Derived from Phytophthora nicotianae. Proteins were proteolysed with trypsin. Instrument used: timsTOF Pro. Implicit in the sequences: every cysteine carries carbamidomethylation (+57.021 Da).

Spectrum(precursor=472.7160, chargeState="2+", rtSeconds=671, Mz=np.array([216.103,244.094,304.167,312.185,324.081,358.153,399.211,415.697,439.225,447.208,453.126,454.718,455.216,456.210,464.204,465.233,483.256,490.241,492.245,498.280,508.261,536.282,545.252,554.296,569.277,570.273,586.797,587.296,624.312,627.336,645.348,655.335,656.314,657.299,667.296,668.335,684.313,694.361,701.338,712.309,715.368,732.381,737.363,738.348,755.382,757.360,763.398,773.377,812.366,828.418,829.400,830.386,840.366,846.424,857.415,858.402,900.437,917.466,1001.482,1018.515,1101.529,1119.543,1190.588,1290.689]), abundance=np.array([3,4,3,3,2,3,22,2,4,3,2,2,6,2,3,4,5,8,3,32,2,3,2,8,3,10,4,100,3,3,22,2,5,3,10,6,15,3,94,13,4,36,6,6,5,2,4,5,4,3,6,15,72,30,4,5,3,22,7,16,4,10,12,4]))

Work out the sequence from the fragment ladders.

The 2+ precursor ion, m/z 472.7160, has neutral mass 943.417 Da.

y-ion ladder, read starting at the C-terminus, from H2O plus a proton (19.018):
y2 304.167: +285.149 = a gap that may be E + R, or V + W (this step gives no order)
y3 490.241: +186.074 = W
y4 587.296: +97.055 = P
y5 701.338: +114.042 = N
y6 830.386: +129.048 = E
The whole peptide (MH+) lies 114.04 above the last y ion, matching N

Result: NENPW[gap 285.149], incomplete where a mass is shown.

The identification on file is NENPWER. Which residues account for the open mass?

285.149 = ER (calculated 285.144)
The peptide's calculated mass is 943.415 Da.

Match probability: 98%
Assignments:
mz,ion
304.167,y2
490.241,y3
587.296,y4
701.338,y5
830.386,y6
415.697,y6^2
244.094,b2
569.277,y4-H2O
570.273,y4-NH3
684.313,y5-NH3
812.366,y6-H2O
464.204,precursor-NH3^2
Probable second peptide in the scan: QVATTANSFVSHR, 3+, precursor 473.25. Ions: y3 399.211, y4 498.280, y5 645.348, y6 732.381, b8 773.377, y7 846.424, y8 917.466, y9 1018.515